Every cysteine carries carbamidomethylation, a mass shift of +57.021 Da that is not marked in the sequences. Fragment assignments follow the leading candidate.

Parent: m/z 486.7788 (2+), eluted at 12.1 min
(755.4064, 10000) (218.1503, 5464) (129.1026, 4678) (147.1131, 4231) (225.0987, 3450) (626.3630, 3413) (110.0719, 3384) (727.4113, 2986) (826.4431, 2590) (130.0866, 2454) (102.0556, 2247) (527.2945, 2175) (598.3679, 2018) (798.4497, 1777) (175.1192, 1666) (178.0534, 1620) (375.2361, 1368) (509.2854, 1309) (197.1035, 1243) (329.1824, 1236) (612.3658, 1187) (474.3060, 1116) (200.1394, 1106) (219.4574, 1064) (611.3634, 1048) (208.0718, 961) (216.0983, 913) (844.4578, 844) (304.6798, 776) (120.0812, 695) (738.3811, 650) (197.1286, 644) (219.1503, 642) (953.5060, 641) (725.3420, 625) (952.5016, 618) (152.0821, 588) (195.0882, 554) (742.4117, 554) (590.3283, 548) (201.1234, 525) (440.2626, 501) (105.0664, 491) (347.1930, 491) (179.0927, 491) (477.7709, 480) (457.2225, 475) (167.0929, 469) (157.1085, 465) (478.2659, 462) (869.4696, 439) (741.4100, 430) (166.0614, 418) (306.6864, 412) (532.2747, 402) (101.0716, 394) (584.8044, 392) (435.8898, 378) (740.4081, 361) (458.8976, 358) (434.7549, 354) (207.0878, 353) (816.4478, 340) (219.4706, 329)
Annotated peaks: 147.1131 (y1 +K), 218.1503 (y2 +A), 347.1930 (y3 +E), 816.4478 (y8), 440.2626 (b4), 527.2945 (b5 +S), 626.3630 (b6 +V), 755.4064 (b7 +E), 826.4431 (b8 +A), 129.1026 (y1-H2O), 130.0866 (y1-NH3), 200.1394 (y2-H2O), 201.1234 (y2-NH3), 329.1824 (y3-H2O), 509.2854 (b5-H2O), 304.6798 (b6-H2O²⁺), 738.3811 (b7-NH3), 598.3679 (a6), 727.4113 (a7), 798.4497 (a8), 477.7709 (precursor-H2O²⁺), 478.2659 (precursor-NH3²⁺), 197.1286 (PV internal), 102.0556 (imm. E)
Proposed sequence: RSPVSVEAK (99%)
Chemical formula: C41H73N13O14
Explained intensity: 62%
Backbone bonds with an ion: 6 of 8
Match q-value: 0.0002
Species: Homo sapiens
Measured neutral mass: 971.543 Da

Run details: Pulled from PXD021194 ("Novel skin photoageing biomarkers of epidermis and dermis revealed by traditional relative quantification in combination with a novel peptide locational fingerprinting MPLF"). The biological material was derived from Homo sapiens. The digestion used trypsin. The experiment used Q Exactive as its mass spectrometer.